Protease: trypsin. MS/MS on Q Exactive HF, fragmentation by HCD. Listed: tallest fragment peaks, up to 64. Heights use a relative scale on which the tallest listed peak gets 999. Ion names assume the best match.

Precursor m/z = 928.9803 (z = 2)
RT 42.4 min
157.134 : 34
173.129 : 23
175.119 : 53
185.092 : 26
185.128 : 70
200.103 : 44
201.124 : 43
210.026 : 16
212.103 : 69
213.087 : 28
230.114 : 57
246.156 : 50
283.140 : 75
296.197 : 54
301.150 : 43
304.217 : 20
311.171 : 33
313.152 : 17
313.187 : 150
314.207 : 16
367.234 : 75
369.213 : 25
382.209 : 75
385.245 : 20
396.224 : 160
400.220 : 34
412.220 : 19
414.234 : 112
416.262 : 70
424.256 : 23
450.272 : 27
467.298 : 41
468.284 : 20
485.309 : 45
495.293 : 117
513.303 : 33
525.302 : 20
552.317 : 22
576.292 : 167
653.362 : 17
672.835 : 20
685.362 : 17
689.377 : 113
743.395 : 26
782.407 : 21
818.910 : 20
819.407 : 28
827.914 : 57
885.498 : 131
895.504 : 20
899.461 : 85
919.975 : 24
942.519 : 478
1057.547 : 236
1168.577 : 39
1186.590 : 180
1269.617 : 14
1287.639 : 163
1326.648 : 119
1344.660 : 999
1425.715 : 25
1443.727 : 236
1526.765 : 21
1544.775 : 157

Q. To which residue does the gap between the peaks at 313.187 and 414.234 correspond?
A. Gap of 101.047 observed, consistent with residue mass 101.048 for threonine (T).

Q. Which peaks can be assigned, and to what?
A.
m/z 157.134: a2+
m/z 173.129: int TV-CO
m/z 175.119: y1+
m/z 185.128: b2+
m/z 200.103: int AQ
m/z 201.124: int TV
m/z 212.103: int QT-H2O
m/z 230.114: int QT
m/z 246.156: y2+
m/z 283.140: int AQT-H2O
m/z 301.150: int AQT
m/z 313.187: b3+
m/z 367.234: int GPVI
m/z 396.224: b4-H2O+
m/z 400.220: int AQTV
m/z 414.234: b4+
m/z 416.262: y4+
m/z 485.309: a5+
m/z 495.293: b5-H2O+
m/z 513.303: b5+
m/z 552.317: b6-H2O+
m/z 576.292: y5+
m/z 653.362: b7-H2O+
m/z 672.835: y13++
m/z 689.377: y6+
m/z 782.407: b8-H2O+
m/z 827.914: y16-H2O++
m/z 885.498: y8+
m/z 919.975: p-H2O++
m/z 942.519: y9+
m/z 1057.547: y10+
m/z 1168.577: b12+
m/z 1186.590: y11+
m/z 1269.617: y12-H2O+
m/z 1287.639: y12+
m/z 1326.648: y13-H2O+
m/z 1344.660: y13+
m/z 1425.715: y14-H2O+
m/z 1443.727: y14+
m/z 1526.765: y15-H2O+
m/z 1544.775: y15+

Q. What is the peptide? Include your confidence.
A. {"IAQTVGTEN(+0.98)GPVIC(+57.02)GLAR": "very high"}

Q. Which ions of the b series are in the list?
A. b2, b3, b4, b5 and b12.

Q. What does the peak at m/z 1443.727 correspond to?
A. That's y14+ at m/z 1443.727, in other words the last 14 residues (VGTENGPVICGLAR), charge 1+.

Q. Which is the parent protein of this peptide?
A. 2-isopropylmalate synthase (leuA, P48576), residues 64 to 81.